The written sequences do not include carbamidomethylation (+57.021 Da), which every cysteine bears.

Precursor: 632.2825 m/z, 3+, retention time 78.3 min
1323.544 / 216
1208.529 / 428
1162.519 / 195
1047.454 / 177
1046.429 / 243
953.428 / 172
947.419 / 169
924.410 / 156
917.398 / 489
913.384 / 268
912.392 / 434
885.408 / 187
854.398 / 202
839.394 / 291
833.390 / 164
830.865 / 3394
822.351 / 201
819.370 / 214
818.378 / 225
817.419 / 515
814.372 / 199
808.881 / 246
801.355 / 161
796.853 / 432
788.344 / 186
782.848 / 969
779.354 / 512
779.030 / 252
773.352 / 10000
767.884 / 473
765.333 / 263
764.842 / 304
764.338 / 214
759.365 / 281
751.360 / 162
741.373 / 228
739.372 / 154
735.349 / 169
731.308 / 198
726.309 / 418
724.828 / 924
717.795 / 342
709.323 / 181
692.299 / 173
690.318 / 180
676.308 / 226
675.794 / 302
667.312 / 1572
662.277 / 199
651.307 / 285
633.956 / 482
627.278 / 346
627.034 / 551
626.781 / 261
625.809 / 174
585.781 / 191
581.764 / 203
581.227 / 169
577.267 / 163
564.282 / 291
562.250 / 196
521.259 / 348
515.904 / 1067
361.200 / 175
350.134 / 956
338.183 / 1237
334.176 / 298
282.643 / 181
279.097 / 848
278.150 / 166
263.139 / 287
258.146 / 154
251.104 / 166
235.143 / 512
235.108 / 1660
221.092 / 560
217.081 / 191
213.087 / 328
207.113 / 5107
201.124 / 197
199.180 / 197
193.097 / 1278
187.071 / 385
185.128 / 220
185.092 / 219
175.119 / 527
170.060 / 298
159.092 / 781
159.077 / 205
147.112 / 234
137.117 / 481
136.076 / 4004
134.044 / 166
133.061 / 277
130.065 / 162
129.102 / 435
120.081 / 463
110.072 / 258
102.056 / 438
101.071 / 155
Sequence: AYDPDYERAYSPEYR 99%
Modified residues: none
Precursor error: +4.6 ppm
Intensity explained: 62%
From protein: Tight junction protein 2 (TJP2, Q9UDY2)
Location: 256-270
Observed mass: 1893.826 Da
Residues the ladder does not order: P12-E13
Fragment assignments: {"immonium E": 102.056, "immonium Y": 136.076, "y1": 175.119, "int(SP)": 185.092, "a2": 207.113, "int(DP)": 213.087, "b2": 235.108, "int(YS)": 251.104, "int(YD)": 279.097, "y4^2": 282.643, "y2": 338.183, "b3": 350.134, "y12^3": 515.904, "y8^2": 521.259, "y4": 564.282, "y9-17^2": 577.267, "y9^2": 585.781, "y5": 651.307, "y10^2": 667.312, "y11^2": 724.828, "y12-17^2": 764.842, "y12^2": 773.352, "y6": 814.372, "y13-17^2": 822.351, "y13^2": 830.865, "y7": 885.408, "y14^2": 912.392}

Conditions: Biological source: Homo sapiens. Conditions of this sample: material: prostate tissue, FFPE radical prostatectomy; extract: whole cell protein extract, FASP digest; method: super-SILAC spike-in, SAX fractionation, Q Exactive. Digestion protease: trypsin. The peptide ions were fragmented by HCD.